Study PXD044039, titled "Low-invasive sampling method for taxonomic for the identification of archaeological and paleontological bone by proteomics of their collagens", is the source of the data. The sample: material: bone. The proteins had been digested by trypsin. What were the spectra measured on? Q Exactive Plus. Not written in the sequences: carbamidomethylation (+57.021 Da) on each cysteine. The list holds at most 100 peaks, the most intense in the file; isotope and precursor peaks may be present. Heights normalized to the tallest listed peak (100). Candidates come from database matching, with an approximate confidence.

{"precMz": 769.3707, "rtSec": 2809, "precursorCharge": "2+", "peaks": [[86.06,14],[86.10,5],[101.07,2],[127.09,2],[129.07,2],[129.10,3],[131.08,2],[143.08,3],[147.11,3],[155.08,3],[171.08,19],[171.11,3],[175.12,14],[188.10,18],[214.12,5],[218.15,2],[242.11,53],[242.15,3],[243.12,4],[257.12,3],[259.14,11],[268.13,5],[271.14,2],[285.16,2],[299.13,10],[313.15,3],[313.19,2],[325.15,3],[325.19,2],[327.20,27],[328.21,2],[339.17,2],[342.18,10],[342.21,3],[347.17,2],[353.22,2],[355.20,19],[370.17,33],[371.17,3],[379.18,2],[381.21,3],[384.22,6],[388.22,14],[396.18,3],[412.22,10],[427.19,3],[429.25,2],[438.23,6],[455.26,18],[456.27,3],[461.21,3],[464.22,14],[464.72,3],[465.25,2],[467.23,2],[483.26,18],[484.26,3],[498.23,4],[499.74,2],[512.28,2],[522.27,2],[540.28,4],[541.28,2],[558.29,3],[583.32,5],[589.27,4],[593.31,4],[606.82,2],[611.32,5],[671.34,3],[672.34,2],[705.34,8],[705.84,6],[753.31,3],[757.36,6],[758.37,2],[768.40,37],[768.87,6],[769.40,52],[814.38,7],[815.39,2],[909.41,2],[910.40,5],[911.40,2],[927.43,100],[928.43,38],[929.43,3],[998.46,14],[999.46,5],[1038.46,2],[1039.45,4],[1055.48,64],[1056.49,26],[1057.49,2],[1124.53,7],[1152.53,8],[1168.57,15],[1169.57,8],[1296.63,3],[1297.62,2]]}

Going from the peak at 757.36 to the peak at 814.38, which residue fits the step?
Difference 57.02, in line with glycine (G) (residue mass 57.02).

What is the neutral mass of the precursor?
Subtract 1.00728 from the m/z and multiply the result by 2: 1536.727 Da.

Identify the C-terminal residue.
Residue: arginine (R).

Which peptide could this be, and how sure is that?
GAP[+15.9949]GAIGAP[+15.9949]GPAGANGDR - high

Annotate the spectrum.
86.10 Imm-L/I | 101.07 a2 | 127.09 int. GP-CO | 129.07 b2 | 143.08 int. P[+15.9949]G-CO | 155.08 int. GP | 171.08 int. P[+15.9949]G | 171.11 int. IG | 175.12 y1 | 214.12 a3 | 242.11 b3 | 242.15 int. GAI | 243.12 b3 iso1 | 268.13 int. P[+15.9949]GP | 271.14 a4 | 299.13 b4 | 313.15 int. AP[+15.9949]GA | 313.19 int. AIGA | 339.17 int. AP[+15.9949]GP | 342.18 a5 | 347.17 y3 | 355.20 int. P[+15.9949]GAI | 370.17 b5 | 371.17 b5 iso1 | 412.22 int. P[+15.9949]GAIG | 455.26 a6 | 456.27 a6 iso1 | 461.21 y4 | 464.22 y10^2+ | 464.72 y10^2+ iso1 | 465.25 b6-H2O | 467.23 int. P[+15.9949]GPAGA | 483.26 b6 | 484.26 b6 iso1 | 499.74 y11^2+ | 512.28 a7 | 522.27 b7-H2O | 540.28 b7 | 583.32 a8 | 589.27 y6 | 593.31 b8-H2O | 611.32 b8 | 705.34 y16^2+ | 705.84 y16^2+ iso1 | 757.36 y8 | 758.37 y8 iso1 | 814.38 y9 | 815.39 y9 iso1 | 909.41 y10-H2O | 910.40 y10-NH3 | 927.43 y10 | 928.43 y10 iso1 | 929.43 y10 iso2 | 998.46 y11 | 999.46 y11 iso1 | 1038.46 y12-NH3 | 1055.48 y12 | 1056.49 y12 iso1 | 1057.49 y12 iso2 | 1168.57 y13 | 1169.57 y13 iso1 | 1296.63 y15

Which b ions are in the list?
b2, b3, b4, b5, b6, b7 and b8.

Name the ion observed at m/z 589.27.
At m/z 589.27 the ion is y6, which denotes the last 6 residues (GANGDR), charge 1+.

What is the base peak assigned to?
Identity of m/z 927.43: y10 - the last 10 residues (PGPAGANGDR), charge 1+.